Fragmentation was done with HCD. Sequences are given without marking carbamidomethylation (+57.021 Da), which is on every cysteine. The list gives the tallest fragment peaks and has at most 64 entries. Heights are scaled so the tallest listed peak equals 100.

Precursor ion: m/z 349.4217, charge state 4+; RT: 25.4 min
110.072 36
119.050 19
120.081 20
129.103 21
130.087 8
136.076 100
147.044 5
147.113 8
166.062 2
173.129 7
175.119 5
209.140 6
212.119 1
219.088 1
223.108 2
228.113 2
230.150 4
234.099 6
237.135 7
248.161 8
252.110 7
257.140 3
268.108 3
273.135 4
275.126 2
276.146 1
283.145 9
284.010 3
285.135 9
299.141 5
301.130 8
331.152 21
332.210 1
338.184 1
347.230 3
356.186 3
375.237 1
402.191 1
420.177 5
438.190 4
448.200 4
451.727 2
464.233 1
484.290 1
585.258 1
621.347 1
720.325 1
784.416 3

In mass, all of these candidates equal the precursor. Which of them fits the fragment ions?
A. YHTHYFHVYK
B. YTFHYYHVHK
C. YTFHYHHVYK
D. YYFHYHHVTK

Candidate D, YYFHYHHVTK.

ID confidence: very strong
Assignments:
110.072,imm(H)
120.081,imm(F)
129.103,y1-H2O
130.087,y1-NH3
136.076,imm(Y)
147.113,y1
209.140,int. HV-CO
230.150,y2-H2O
237.135,int. HV
248.161,y2
257.140,int. FH-CO
273.135,int. HY-CO
275.126,int. HH
285.135,int. FH
299.141,a2
301.130,int. HY
338.184,int. HVT
347.230,y3
438.190,int. HYH
448.200,int. YFH
484.290,y4
585.258,int. FHYH
621.347,y5
784.416,y6